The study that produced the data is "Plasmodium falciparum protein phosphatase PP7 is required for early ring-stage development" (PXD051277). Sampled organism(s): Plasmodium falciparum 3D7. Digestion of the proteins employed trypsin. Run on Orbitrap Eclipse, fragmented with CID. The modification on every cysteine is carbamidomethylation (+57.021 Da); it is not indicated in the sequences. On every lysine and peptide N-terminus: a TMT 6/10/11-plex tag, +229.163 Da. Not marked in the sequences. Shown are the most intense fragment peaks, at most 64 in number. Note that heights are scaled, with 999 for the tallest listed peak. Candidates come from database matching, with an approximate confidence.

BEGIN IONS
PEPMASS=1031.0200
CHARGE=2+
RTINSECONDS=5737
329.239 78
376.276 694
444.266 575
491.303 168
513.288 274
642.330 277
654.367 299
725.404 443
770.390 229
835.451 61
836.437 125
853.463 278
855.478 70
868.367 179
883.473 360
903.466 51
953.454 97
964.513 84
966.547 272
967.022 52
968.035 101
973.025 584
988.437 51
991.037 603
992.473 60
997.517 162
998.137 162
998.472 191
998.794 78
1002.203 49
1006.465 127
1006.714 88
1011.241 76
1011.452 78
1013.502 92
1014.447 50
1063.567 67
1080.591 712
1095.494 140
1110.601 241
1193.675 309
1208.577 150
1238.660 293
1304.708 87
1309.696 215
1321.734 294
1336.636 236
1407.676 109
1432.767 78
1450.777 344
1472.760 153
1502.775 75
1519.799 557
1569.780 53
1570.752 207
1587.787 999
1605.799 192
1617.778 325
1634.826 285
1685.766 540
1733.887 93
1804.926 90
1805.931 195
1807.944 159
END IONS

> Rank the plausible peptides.
VDS[Phospho]EQINLQAYDK
Estimated probability: 99%
Other contenders: nothing close

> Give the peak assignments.
mz,ion
329.239,b1
376.276,y1
444.266,b2
491.303,y2
513.288,b3-H3PO4
642.330,b4-H3PO4
654.367,y3
725.404,y4
770.390,b5-H3PO4
835.451,y5-H2O
836.437,y5-NH3
853.463,y5
868.367,b5
883.473,b6-H3PO4
966.547,y6
997.517,b7-H3PO4
1063.567,y7-NH3
1080.591,y7
1095.494,b7
1110.601,b8-H3PO4
1193.675,y8
1208.577,b8
1238.660,b9-H3PO4
1304.708,y9-NH3
1309.696,b10-H3PO4
1321.734,y9
1336.636,b9
1407.676,b10
1432.767,y10-H2O
1450.777,y10
1472.760,b11-H3PO4
1519.799,y11-H3PO4
1587.787,b12-H3PO4
1617.778,y11
1634.826,y12-H3PO4
1685.766,b12

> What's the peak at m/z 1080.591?
At m/z 1080.591 the ion is y7, which denotes the last 7 residues (NLQAYDK), charge 1+.

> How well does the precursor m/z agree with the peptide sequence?
With a calculated m/z of 1031.0189, the error comes to +1.0 ppm.

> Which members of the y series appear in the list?
y1, y2, y3, y4, y5, y6, y7, y8, y9, y10 and y11.

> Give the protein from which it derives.
Uncharacterized protein (PF3D7_1402800, Q8IM62), residues 725 to 737.